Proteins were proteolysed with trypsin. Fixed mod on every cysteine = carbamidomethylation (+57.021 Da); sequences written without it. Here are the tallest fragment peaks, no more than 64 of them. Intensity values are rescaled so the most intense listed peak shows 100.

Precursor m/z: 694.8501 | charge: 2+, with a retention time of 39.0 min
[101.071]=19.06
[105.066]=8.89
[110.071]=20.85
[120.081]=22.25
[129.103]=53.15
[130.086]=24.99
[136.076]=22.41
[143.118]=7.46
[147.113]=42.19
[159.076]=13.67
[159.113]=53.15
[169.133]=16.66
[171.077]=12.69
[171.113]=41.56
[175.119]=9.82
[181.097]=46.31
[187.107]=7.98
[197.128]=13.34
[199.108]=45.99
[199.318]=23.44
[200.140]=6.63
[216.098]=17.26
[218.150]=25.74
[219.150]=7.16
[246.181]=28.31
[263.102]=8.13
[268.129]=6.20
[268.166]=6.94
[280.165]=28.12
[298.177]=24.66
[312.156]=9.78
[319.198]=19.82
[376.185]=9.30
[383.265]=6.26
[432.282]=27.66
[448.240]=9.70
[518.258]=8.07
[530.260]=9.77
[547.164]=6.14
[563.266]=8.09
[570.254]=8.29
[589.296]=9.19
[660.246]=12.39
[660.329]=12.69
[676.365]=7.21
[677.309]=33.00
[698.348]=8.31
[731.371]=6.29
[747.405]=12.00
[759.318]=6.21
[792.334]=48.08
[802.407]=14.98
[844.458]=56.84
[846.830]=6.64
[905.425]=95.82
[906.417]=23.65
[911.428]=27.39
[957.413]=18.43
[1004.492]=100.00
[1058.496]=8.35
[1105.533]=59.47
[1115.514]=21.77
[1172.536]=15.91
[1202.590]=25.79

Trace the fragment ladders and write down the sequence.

Charge 2+ and m/z 694.8501 put the neutral mass of the precursor at 1387.686 Da.

y-ion series, C-terminus onward, starting at 19.018 (water plus a proton):
y1 147.113: +128.095 = K
y2 246.181: +99.068 = V
y4 448.240: +202.059 = a gap that may be A + M, or D + S (this step gives no order)
y5 563.266: +115.026 = D
y6 677.309: +114.043 = N
y7 792.334: +115.025 = D
y8 905.425: +113.091 = L/I
y9 1004.492: +99.067 = V
y10 1105.533: +101.041 = T
y11 1202.590: +97.057 = P
From the last y ion to the whole peptide (MH+): 186.10 = a gap that may be S + V (this step gives no order)

So far the sequence reads <gap 186.10>PTVLDND<gap 202.059>VK, with masses in place of the unread parts. Each L may be isoleucine.

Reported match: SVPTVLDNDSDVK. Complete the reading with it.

186.10 Da is SV, whose residues add up to 186.100.
202.059 Da is SD, whose residues add up to 202.059.
The peptide's calculated mass is 1387.683 Da.

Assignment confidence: 99%
Fragment ions:
y(1)-H2O+ 129.103
y(1)-NH3+ 130.086
y(1)+ 147.113
a(2)+ 159.113
b(2)+ 187.107
y(2)+ 246.181
VPT-H2O internal 280.165
VPT internal 298.177
y(4)+ 448.240
y(5)+ 563.266
y(6)+ 677.309
y(7)+ 792.334
y(8)+ 905.425
y(9)+ 1004.492
y(10)+ 1105.533
y(11)+ 1202.590